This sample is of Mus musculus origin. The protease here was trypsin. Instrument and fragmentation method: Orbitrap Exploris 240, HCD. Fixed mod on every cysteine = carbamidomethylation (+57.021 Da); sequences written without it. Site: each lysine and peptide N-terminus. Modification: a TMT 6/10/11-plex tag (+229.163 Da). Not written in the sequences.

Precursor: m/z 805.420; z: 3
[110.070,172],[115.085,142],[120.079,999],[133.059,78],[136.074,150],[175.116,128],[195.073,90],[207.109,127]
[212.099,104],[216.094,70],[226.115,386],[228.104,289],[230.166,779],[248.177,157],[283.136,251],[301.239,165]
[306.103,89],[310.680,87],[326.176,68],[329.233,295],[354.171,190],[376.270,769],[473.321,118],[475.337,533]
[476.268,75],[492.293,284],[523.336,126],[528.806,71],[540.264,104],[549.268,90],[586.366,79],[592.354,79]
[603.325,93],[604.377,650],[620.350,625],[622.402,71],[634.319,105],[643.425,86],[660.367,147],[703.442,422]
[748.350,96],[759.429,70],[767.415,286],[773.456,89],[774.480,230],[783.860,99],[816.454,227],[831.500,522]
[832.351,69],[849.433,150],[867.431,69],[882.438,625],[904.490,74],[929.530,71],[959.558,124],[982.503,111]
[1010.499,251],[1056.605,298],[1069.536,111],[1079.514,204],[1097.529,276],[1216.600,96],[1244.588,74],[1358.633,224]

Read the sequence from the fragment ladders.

Precursor at m/z 805.420 and 3+, hence neutral mass 2413.238 Da.

With water plus a proton (19.018) as the starting point, the y ladder from the C-terminus reads:
y1 376.270: +357.252 = K(+229.16)
y2 475.337: +99.067 = V
y3 604.377: +129.040 = E
y4 703.442: +99.065 = V
y5 774.480: +71.038 = A
y6 831.500: +57.020 = G
y7 959.558: +128.058 = Q
y8 1056.605: +97.047 = P
Remaining mass between the last y ion and MH+: 1357.64 = a gap, left open

b ions read from the N-terminal end; the starting point is a proton (1.007):
b1 329.233: +328.226 = V with the terminal +229.16
b2 492.293: +163.060 = Y
b3 620.350: +128.057 = Q
b4 767.415: +147.065 = F
b5 882.438: +115.023 = D
b6 1010.499: +128.061 = Q
b7 1097.529: +87.030 = S
b8 1244.588: +147.059 = F
b9 1358.633: +114.045 = N

Record: peptide VYQFDQSFNPQGAVEVK, matched; mass 2413.268 Da, calculated.

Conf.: high
Ions assigned:
120.08 → immonium F
136.07 → immonium Y
212.10 → int(NP)
216.09 → int(QS)
226.12 → int(PQ)
230.17 → tag ion
283.14 → int(PQG)
301.24 → a1
329.23 → b1
354.17 → int(PQGA)
376.27 → y1
475.34 → y2
492.29 → b2
528.81 → y8 2+
586.37 → y3-H2O
592.35 → a3
603.33 → b3-NH3
604.38 → y3
620.35 → b3
703.44 → y4
767.42 → b4
774.48 → y5
831.50 → y6
882.44 → b5
959.56 → y7
982.50 → a6
1010.50 → b6
1056.61 → y8
1069.54 → a7
1079.51 → b7-H2O
1097.53 → b7
1216.60 → a8
1244.59 → b8
1358.63 → b9
Probable co-eluting peptide: ISTEVGITNVDLSTVDKDQSIAPK/4 at m/z 805.20, with y2 473.32, b4 660.37, b5 759.43, b6 816.45, b7 929.53